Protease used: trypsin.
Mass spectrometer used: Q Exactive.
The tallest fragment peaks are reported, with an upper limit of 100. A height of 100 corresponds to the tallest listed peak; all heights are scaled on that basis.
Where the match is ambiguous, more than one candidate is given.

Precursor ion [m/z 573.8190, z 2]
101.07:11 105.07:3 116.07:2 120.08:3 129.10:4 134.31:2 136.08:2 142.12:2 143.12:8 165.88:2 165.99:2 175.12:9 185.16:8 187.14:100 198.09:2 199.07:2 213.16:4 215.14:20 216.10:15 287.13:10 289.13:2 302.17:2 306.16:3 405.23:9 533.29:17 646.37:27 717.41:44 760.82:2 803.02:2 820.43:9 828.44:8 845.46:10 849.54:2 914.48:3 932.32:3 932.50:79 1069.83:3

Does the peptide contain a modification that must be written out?
No, nothing to report.

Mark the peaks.
175.12 y_1 | 306.16 y_2 | 405.23 y_3 | 533.29 y_4 | 646.37 y_5 | 717.41 y_6 | 845.46 y_7 | 932.50 y_8 | 215.14 b_2 | 302.17 b_3 | 289.13 y_2-NH3 | 828.44 y_7-NH3 | 914.48 y_8-H2O | 187.14 a_2 | 198.09 internal SQ-H2O | 216.10 internal SQ | 287.13 internal SQA | 101.07 Imm-Q

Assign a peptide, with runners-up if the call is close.
TLSQAIQVMR
Probability: 99%

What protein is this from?
Quaternary amine transport ATP-binding protein (opuCA, A0AAP4DJM6), residues 267 to 276.

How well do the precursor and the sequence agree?
Theoretical m/z = 573.8186, thus error = +0.7 ppm.

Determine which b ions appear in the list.
b2 and b3.